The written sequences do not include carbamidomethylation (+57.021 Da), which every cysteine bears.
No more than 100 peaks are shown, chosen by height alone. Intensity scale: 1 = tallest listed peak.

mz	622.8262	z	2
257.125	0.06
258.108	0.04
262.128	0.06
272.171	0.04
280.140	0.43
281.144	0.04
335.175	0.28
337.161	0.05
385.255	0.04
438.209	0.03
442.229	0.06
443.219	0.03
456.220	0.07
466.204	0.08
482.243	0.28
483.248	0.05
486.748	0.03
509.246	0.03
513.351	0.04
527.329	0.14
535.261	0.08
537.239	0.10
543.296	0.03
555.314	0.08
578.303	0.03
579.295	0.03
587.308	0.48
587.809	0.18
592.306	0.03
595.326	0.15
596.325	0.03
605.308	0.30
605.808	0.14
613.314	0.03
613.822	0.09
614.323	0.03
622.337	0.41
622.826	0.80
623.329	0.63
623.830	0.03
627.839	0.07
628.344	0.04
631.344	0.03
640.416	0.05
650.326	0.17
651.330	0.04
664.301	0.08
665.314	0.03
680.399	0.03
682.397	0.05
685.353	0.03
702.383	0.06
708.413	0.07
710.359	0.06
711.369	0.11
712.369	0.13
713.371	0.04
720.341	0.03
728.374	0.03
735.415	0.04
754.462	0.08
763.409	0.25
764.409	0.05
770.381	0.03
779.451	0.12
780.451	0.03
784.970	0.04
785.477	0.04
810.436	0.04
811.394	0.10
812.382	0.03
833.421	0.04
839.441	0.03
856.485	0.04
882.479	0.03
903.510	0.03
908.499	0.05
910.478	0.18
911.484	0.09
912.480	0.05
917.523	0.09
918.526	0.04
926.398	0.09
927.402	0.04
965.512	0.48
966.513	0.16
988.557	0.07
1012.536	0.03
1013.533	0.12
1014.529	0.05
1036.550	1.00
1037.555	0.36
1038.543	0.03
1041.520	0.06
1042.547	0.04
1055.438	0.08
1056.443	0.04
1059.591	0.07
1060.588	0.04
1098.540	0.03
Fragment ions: 335.175 [y3 +MGK] | 482.243 [y4 +F] | 595.326 [y5 +L] | 708.413 [y6 +L] | 779.451 [y7 +A] | 908.499 [y8 +E] | 965.512 [y9 +G] | 1036.550 [y10 +A] | 587.308 [y11++ +H] | 280.140 [b3 +AHA] | 337.161 [b4 +G] | 466.204 [b5 +E] | 537.239 [b6 +A] | 650.326 [b7 +L] | 763.409 [b8 +L] | 910.478 [b9 +F] | 1041.520 [b10 +M] | 1098.540 [b11 +G] | 578.303 [y5-NH3] | 262.128 [b3-H2O] | 438.209 [a5] | 509.246 [a6] | 735.415 [a8] | 882.479 [a9] | 613.822 [parent-H2O++] | 622.826 [parent++] | 258.108 [int AGE] | 281.144 [b3 isotope] | 483.248 [y4 isotope] | 587.809 [y11++ isotope] | 596.325 [y5 isotope] | 614.323 [parent-H2O++ isotope] | 623.329 [parent++ isotope] | 623.830 [parent++ 2nd isotope] | 651.330 [b7 isotope] | 764.409 [b8 isotope] | 780.451 [y7 isotope] | 911.484 [b9 isotope] | 912.480 [b9 2nd isotope] | 966.513 [y9 isotope] | 1037.555 [y10 isotope]
Candidates:
1. AHAGEALLFMGK | very strong, 99%
Molecular formula: C56H89N15O15S
Calculated monoisotopic mass: 1243.6383 Da
Error: -0.4 ppm
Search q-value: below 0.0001
Species: Myxococcus xanthus
Order taken from the database: none

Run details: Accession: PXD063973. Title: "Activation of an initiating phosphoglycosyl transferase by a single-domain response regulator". Sampled organism(s): Myxococcus xanthus DK 1622. Digestion protease: trypsin. Setup: Orbitrap Exploris 480, HCD.